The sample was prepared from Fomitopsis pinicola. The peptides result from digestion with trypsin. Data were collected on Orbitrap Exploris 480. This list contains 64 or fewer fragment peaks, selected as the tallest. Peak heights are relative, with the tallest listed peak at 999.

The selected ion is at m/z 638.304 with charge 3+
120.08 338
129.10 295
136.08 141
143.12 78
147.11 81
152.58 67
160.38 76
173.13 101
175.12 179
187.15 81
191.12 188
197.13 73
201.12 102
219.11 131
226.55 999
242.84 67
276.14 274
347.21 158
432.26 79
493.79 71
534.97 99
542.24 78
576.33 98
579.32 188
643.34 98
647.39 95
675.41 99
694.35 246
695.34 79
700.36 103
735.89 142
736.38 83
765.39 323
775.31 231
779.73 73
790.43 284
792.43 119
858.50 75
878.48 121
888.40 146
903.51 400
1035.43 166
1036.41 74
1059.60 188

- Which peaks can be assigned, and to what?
  175.12 y(1) +R, 432.26 y(4) +GLS, 579.32 y(5) +F, 694.35 y(6) +D, 765.39 y(7) +A, 878.48 y(8) +I, 775.31 b(7), 888.40 b(8) +I, 1035.43 b(9) +M[Oxidation], 120.08 Imm-F

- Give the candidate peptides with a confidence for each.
  TKDEDADIM[Oxidation]IADFGLSR (0.99)

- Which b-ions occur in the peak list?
  b7, b8 and b9.